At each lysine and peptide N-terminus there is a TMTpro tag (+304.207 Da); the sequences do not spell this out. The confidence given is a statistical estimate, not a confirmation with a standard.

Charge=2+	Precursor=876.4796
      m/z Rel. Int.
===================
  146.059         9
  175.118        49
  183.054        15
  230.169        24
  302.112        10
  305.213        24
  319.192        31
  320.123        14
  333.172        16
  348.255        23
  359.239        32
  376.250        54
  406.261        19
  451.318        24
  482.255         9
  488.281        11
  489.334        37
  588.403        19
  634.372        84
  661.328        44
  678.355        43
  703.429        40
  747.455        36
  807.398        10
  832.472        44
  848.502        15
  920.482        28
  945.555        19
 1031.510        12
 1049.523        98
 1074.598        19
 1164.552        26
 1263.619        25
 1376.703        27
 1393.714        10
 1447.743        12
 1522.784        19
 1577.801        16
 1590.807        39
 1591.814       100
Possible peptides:
- ALVDELEW(kyn)EIAR [fairly high]
Theoretical neutral mass: 1750.9426 Da
Error: +1.2 ppm
Backbone bonds with an ion: 10 of 11
Taxon: Mus musculus
Observed mass: 1750.945 Da
Residues the ladder does not order: I10-A11
Fragment matches:
175.118: y1
302.112: int(EW(kyn)-H2O)
305.213: tag ion
320.123: int(EW(kyn))
348.255: a1
359.239: y3
376.250: b1
488.281: y4
489.334: b2
588.403: b3
661.328: y5-NH3
678.355: y5
703.429: b4
807.398: y6
832.472: b5
920.482: y7
945.555: b6
1031.510: y8-H2O
1049.523: y8
1074.598: b7
1164.552: y9
1263.619: y10
1376.703: y11
1393.714: b9

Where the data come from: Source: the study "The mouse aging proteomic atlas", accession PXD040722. Derived from Mus musculus. Sample conditions: strain: C57BL/6J; genotype: wild type; mixed in run: ages 6, 15, 24 and 30 months. Cleaved with trypsin. Acquisition was done on Orbitrap Fusion Lumos.